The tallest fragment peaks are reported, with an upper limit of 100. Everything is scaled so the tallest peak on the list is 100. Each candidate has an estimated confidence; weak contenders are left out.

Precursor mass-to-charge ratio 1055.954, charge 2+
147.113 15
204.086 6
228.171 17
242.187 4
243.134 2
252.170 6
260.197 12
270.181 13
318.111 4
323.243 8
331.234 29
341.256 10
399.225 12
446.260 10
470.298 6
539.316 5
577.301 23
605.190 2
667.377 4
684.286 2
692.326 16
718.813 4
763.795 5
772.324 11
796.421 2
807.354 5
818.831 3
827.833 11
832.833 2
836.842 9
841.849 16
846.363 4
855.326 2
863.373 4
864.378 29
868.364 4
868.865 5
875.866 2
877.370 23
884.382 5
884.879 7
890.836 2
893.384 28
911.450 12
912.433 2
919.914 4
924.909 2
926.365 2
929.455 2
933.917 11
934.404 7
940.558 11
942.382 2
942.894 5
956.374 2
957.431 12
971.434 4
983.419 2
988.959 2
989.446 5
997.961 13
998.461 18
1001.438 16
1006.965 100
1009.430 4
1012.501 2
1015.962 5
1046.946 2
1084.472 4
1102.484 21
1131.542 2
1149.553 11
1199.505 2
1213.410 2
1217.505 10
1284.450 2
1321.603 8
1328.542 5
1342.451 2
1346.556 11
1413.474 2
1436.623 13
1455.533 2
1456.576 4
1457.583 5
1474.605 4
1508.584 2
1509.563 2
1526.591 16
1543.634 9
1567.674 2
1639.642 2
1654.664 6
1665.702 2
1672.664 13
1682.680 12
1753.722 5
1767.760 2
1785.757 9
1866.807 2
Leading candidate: VKLES[Phospho]QEDTHGDDMDALK
Estimated probability: 0.99
Alternatives: -
Matched intensity: 73%
Backbone bonds with an ion: 16 of 17
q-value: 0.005
Measured neutral mass: 2109.893 Da
Order not shown by the fragments: V1-K2
Interpreted peaks:
- 147.11: y(1)
- 228.17: b(2)
- 242.19: y(2)-18
- 243.13: int LE
- 260.20: y(2)
- 318.11: int MDA
- 323.24: b(3)-18
- 331.23: y(3)
- 341.26: b(3)
- 446.26: y(4)
- 470.30: b(4)
- 539.32: b(5)-98
- 577.30: y(5)
- 667.38: b(6)-98
- 692.33: y(6)
- 718.81: b(13)-98^2
- 772.32: y(14)-98^2
- 796.42: b(7)-98
- 807.35: y(7)
- 836.84: y(15)-98^2
- 841.85: b(15)-98^2
- 846.36: y(8)-18
- 864.38: y(8)
- 877.37: b(7)-17
- 890.84: b(15)^2
- 893.38: y(16)-98^2
- 911.45: b(8)-98
- 926.37: b(16)^2
- 933.92: b(17)-98^2
- 942.38: y(16)^2
- 957.43: y(17)-98^2
- 983.42: y(9)-18
- 1001.44: y(9)
- 1006.97: precursor-98^2
- 1009.43: b(8)
- 1012.50: b(9)-98
- 1046.95: precursor-18^2
- 1084.47: y(10)-18
- 1102.48: y(10)
- 1149.55: b(10)-98
- 1199.51: y(11)-18
- 1217.51: y(11)
- 1321.60: b(12)-98
- 1328.54: y(12)-18
- 1346.56: y(12)
- 1436.62: b(13)-98
- 1457.58: y(13)-17
- 1474.61: y(13)
- 1543.63: y(14)-98
- 1567.67: b(14)-98
- 1672.66: y(15)-98
- 1682.68: b(15)-98
- 1753.72: b(16)-98
- 1785.76: y(16)-98
- 1866.81: b(17)-98

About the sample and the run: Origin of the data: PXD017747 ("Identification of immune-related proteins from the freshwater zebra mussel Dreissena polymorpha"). The sample is from Dreissena polymorpha. Digestion enzyme: trypsin. Spectra were acquired on Q Exactive HF.